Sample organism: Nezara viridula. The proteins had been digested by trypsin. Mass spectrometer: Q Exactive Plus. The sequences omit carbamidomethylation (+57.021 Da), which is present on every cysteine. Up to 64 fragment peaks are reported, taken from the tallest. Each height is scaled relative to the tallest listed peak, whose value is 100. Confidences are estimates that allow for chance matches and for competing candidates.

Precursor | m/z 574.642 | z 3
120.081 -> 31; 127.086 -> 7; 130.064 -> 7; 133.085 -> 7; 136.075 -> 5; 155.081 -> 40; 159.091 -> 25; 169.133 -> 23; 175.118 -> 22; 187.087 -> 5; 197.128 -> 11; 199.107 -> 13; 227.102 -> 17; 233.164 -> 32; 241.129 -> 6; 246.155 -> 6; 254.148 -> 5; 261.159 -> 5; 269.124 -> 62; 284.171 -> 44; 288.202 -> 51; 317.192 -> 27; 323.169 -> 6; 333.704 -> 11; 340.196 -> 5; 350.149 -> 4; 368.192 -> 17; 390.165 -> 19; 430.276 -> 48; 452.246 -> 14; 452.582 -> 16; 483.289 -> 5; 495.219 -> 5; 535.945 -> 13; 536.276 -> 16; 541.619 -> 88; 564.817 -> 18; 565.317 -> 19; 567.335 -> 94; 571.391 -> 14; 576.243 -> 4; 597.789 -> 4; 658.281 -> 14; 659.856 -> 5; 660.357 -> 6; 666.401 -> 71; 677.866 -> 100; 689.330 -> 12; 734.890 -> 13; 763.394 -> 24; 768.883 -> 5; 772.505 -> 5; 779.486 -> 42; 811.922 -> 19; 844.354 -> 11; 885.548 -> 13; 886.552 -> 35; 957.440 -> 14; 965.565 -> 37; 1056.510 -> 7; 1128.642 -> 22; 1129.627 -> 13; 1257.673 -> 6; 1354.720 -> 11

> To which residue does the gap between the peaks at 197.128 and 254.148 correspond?
The step is 57.020; glycine (G) has residue mass 57.021 and matches it.

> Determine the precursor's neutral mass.
The calculation (m/z − 1.00728) × 3 returns 1720.904 Da.

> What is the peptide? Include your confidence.
VPGNPEYWLVHLAAR, 99%

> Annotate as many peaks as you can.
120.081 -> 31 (?); 127.086 -> 7 (internal-PG-CO); 130.064 -> 7 (?); 133.085 -> 7 (?); 136.075 -> 5 (imm. Y); 155.081 -> 40 (internal-PG); 159.091 -> 25 (imm. W); 169.133 -> 23 (a2); 175.118 -> 22 (y1); 187.087 -> 5 (?); 197.128 -> 11 (b2); 199.107 -> 13 (internal-PE-CO); 227.102 -> 17 (internal-PE); 233.164 -> 32 (?); 241.129 -> 6 (?); 246.155 -> 6 (y2); 254.148 -> 5 (b3); 261.159 -> 5 (?); 269.124 -> 62 (internal-PGN); 284.171 -> 44 (y5(2+)); 288.202 -> 51 (?); 317.192 -> 27 (y3); 323.169 -> 6 (?); 333.704 -> 11 (y6(2+)); 340.196 -> 5 (a4); 350.149 -> 4 (internal-YW); 368.192 -> 17 (b4); 390.165 -> 19 (internal-PEY); 430.276 -> 48 (y4); 452.246 -> 14 (?); 452.582 -> 16 (?); 483.289 -> 5 (y8(2+)); 495.219 -> 5 (internal-PGNPE); 535.945 -> 13 (?); 536.276 -> 16 (?); 541.619 -> 88 (y14(3+)); 564.817 -> 18 (y9(2+)); 565.317 -> 19 (y9(2+) 13C); 567.335 -> 94 (y5); 571.391 -> 14 (?); 576.243 -> 4 (internal-PEYW); 597.789 -> 4 (?); 658.281 -> 14 (internal-PGNPEY); 659.856 -> 5 (?); 660.357 -> 6 (?); 666.401 -> 71 (y6); 677.866 -> 100 (y11(2+)); 689.330 -> 12 (internal-PEYWL); 734.890 -> 13 (y12(2+)); 763.394 -> 24 (y13(2+)); 768.883 -> 5 (?); 772.505 -> 5 (?); 779.486 -> 42 (y7); 811.922 -> 19 (y14(2+)); 844.354 -> 11 (?); 885.548 -> 13 (?); 886.552 -> 35 (?); 957.440 -> 14 (?); 965.565 -> 37 (y8); 1056.510 -> 7 (b9); 1128.642 -> 22 (?); 1129.627 -> 13 (?); 1257.673 -> 6 (y10); 1354.720 -> 11 (y11)